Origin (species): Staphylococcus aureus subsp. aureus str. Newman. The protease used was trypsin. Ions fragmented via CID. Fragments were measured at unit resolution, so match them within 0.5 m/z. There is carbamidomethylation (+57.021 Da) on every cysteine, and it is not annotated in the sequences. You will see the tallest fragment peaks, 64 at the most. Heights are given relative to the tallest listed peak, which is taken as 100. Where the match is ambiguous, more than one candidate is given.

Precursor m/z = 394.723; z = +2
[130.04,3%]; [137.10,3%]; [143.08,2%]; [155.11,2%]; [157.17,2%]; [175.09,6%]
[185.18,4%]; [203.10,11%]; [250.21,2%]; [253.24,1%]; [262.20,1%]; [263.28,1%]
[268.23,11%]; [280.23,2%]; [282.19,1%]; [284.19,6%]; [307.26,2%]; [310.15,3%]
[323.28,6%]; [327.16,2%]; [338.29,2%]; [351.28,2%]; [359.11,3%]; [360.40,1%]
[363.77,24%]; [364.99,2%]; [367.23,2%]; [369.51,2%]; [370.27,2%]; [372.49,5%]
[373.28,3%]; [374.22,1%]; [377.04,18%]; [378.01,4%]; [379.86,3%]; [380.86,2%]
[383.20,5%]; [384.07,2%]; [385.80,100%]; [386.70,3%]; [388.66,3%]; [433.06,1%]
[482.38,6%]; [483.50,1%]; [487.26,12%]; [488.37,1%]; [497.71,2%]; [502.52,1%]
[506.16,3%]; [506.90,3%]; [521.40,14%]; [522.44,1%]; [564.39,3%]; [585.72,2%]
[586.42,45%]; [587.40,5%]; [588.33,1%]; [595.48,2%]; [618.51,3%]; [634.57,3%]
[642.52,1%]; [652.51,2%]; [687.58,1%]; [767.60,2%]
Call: TTVANFK(+8.01) (high)
Elemental formula: C29[13C]6H57N7[15N]2O11
Cleavages seen: 3 of 6
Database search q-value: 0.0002
Peak annotations:
mz,ion
155.11,y1
586.42,y5
203.10,b2
373.28,b4
137.10,y1-H2O
185.18,b2-H2O
175.09,a2
487.26,y4 or b5
385.80,precursor-H2O 2+
587.40,y5 M+1